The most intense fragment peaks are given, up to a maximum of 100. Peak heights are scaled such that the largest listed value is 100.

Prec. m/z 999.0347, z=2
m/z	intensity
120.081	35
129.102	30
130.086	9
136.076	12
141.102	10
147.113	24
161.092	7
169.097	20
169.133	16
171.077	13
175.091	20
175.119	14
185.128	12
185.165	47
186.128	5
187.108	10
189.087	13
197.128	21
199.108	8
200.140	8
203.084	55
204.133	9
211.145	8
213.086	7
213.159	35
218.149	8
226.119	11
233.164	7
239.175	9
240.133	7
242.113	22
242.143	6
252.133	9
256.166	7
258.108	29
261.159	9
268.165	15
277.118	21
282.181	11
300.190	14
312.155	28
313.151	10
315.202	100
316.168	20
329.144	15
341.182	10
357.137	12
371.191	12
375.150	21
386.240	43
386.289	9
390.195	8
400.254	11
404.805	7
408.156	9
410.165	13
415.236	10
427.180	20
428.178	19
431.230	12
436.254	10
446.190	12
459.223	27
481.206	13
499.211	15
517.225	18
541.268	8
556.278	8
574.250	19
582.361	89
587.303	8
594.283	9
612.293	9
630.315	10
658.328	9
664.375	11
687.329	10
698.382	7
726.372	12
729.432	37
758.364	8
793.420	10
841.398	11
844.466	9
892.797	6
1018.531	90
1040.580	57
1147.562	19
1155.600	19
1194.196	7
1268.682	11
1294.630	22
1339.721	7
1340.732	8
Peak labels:
147.113	y1 +K
218.149	y2 +A
315.202	y3 +P
386.240	y4 +A
582.361	y6 +PV
729.432	y7 +F
844.466	y8 +D
1040.580	y10 +PV
1155.600	y11 +D
1268.682	y12 +I
1339.721	y13 +A
213.159	b2 +IV
300.190	b3 +S
587.303	b6 +TAD
658.328	b7 +A
129.102	y1-H2O
130.086	y1-NH3
200.140	y2-H2O
282.181	b3-H2O
185.165	a2
240.133	int(APA)
256.166	int(AAI)
258.108	int(ADA)
268.165	int(PVA)
312.155	int(DPV)
329.144	int(ADAA)
371.191	int(DAAI)
375.150	int(STAD)
415.236	int(FPVA)
427.180	int(DPVD)
436.254	int(PVAPA)
459.223	int(PVDF)
556.278	int(PVDFP)
120.081	Imm-F
1340.732	y13 13C
Peptide call: IVSTADAAIDPVDFPVAPAK
ID confidence: very strong, 99%
Alternative assignments: none found
Elemental formula: C91H145N21O29 | Theoretical neutral mass: 1996.0517 Da | Bond coverage: 14 of 19

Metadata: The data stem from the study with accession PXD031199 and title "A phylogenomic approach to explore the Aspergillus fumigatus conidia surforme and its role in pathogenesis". The digestion used trypsin. What were the spectra measured on? Q Exactive HF.